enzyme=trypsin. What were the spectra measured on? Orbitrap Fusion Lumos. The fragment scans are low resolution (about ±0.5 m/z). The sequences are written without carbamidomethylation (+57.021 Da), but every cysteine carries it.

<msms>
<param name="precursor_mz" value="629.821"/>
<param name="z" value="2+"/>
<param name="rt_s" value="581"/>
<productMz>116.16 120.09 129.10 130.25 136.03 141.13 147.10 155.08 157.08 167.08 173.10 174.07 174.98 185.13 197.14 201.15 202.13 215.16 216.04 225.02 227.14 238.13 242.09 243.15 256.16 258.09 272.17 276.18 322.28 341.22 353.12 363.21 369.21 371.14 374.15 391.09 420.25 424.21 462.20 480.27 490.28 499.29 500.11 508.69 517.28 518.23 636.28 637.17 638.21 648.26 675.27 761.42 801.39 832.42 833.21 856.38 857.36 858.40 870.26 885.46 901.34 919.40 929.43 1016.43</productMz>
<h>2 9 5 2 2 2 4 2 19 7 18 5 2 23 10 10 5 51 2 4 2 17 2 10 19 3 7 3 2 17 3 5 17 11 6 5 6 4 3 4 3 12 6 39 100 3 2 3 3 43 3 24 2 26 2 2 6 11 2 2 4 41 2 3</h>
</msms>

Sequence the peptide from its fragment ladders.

Taking the precursor at m/z 629.821 with its charge of 2+, we get a neutral mass of 1257.627 Da.

Take water plus a proton (19.018) as the start and read the y series from the C-terminus:
y1 147.10: +128.08 = K/Q
y2 276.18: +129.08 = E
y3 363.21: +87.03 = S
y4 420.25: +57.04 = G
y5 517.28: +97.03 = P
y6 648.26: +130.98 = M
y7 761.42: +113.16 = L/I
y8 832.42: +71.00 = A
y9 919.40: +86.98 = S
y10 1016.43: +97.03 = P
The last y ion falls 242.20 short of MH+, which corresponds to a gap, perhaps E + L/I, or K/Q + N

These steps get as far as (242.20 Da)PSALMPGSE(K/Q), leaving the gaps open. Mass does not tell L from I, so L stands for either.

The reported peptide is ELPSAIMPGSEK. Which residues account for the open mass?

- EL: calculated 242.127, observed 242.20
The peptide's calculated mass is 1257.627 Da.

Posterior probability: 99%
What each peak is: 147.10 = y(1); 276.18 = y(2); 363.21 = y(3); 420.25 = y(4); 517.28 = y(5); 648.26 = y(6); 761.42 = y(7); 832.42 = y(8); 919.40 = y(9); 1016.43 = y(10); 508.69 = y(10)(2+); 243.15 = b(2); 129.10 = y(1)-H2O; 258.09 = y(2)-H2O; 499.29 = y(5)-H2O; 322.28 = b(3)-H2O; 480.27 = b(5)-H2O; 215.16 = a(2); 518.23 = y(5) isotope